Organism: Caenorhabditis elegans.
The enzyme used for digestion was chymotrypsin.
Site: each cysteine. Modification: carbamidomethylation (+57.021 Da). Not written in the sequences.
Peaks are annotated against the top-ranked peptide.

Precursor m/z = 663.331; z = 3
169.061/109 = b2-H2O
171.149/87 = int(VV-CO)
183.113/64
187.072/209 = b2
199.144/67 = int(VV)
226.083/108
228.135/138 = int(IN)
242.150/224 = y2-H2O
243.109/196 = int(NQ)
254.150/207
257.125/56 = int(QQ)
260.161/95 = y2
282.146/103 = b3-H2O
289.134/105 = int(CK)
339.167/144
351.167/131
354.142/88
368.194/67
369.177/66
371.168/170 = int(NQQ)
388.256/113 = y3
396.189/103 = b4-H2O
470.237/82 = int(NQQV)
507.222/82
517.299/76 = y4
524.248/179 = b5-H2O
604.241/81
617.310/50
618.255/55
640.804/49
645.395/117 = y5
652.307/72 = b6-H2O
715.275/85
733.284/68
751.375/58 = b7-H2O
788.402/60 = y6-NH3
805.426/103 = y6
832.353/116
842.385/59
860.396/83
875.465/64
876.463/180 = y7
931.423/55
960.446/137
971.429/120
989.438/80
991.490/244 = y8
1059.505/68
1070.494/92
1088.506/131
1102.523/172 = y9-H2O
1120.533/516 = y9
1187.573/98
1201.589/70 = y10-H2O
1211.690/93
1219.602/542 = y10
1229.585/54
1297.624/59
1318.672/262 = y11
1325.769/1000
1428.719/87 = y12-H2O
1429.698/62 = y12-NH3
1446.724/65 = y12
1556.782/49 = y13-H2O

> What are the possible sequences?
#1 EGINQQVVEDACKEKQL: very high, 99%

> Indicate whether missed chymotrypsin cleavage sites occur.
Zero missed sites.

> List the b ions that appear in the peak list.
b2.

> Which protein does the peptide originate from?
Protein disulfide-isomerase A6 homolog (pdi-6, Q11067), residues 283 to 299.

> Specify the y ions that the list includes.
y2, y3, y4, y5, y6, y7, y8, y9, y10, y11 and y12.